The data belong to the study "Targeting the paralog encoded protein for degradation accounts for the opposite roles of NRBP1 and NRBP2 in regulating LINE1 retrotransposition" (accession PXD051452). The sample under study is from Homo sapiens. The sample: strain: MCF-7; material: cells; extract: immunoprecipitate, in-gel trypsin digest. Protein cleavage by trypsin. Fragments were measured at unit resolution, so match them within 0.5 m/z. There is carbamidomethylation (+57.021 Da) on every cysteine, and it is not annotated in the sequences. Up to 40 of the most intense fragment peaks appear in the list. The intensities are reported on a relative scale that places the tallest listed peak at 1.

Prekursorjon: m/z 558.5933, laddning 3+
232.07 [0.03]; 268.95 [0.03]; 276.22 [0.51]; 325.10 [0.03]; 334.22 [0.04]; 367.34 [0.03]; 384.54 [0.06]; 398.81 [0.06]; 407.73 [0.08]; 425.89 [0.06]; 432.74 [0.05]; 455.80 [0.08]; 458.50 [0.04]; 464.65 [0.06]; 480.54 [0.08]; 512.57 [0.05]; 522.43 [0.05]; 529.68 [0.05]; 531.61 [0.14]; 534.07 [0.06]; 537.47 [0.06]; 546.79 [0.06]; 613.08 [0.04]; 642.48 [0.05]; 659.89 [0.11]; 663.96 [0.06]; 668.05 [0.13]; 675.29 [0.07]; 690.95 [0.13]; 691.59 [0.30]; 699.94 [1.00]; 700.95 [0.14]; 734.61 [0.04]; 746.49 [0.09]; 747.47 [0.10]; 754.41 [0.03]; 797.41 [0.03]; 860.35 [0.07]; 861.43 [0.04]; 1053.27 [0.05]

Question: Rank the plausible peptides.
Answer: M[Oxidation]KAENSHNAGQVDTR - high, 99%

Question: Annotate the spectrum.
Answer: 276.22 (y2 or b2), 407.73 (b7 2+), 464.65 (b8 2+), 642.48 (b12 2+), 675.29 (y6), 690.95 (b13-H2O 2+ or y13-H2O 2+), 699.94 (y13 2+ or b13 2+), 746.49 (y7), 797.41 (b7-NH3), 860.35 (y8), 861.43 (y8 13C)

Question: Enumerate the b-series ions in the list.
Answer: b7, b8 and b12.

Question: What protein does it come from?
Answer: Ankyrin repeat and KH domain-containing protein 1 (ANKHD1, Q8IWZ3), residues 193 to 207.

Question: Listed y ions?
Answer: y6, y7 and y8.